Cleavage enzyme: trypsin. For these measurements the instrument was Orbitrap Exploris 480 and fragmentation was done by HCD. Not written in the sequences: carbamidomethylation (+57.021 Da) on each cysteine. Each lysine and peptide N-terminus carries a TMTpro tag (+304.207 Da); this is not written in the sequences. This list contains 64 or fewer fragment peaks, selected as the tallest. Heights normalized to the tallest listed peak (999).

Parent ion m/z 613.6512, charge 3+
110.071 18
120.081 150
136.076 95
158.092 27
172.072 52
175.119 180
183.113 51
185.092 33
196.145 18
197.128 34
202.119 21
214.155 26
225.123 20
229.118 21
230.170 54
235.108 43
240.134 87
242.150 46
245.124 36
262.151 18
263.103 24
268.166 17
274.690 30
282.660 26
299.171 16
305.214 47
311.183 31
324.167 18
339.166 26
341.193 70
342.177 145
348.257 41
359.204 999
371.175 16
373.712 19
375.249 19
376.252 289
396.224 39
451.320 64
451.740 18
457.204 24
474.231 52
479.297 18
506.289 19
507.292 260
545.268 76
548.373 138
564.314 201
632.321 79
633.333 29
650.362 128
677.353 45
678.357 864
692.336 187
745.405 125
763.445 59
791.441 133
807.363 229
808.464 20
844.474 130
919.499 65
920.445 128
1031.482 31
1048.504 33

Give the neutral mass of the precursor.
Computed: 1837.932 Da. Method: (m/z − 1.00728) × 3.

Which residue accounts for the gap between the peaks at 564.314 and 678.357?
The step is 114.043; asparagine (N) has residue mass 114.043 and matches it.

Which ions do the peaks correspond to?
  120.081 immonium F
  158.092 y1-NH3
  172.072 int. GN
  175.119 y1
  185.092 int. PS
  214.155 int. LQ-CO
  229.118 int. ID
  235.108 int. DF-CO
  242.150 int. LQ
  245.124 y2-NH3
  262.151 y2
  263.103 int. DF
  305.214 tag ion
  341.193 y3-H2O
  342.177 y3-NH3
  348.257 a1
  359.204 y3
  376.252 b1
  457.204 y4-NH3
  474.231 y4
  479.297 a2
  507.292 b2
  545.268 y5
  564.314 b3
  650.362 a4
  678.357 b4
  692.336 y6
  763.445 a5
  791.441 b5
  807.363 y7
  919.499 b6
  920.445 y8
  1031.482 y9-NH3
  1048.504 y9

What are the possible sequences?
AMGNLQIDFADPSR
Match probability: 99%
Competing matches: none

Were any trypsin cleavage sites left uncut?
Missed sites: 0.

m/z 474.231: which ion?
The annotation at m/z 474.231 is y4, which stands for the last 4 residues (DPSR), charge 1+.

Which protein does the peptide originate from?
Guanine nucleotide-binding protein G(i) subunit alpha-2 (GNAI2, P04899), residues 87 to 100.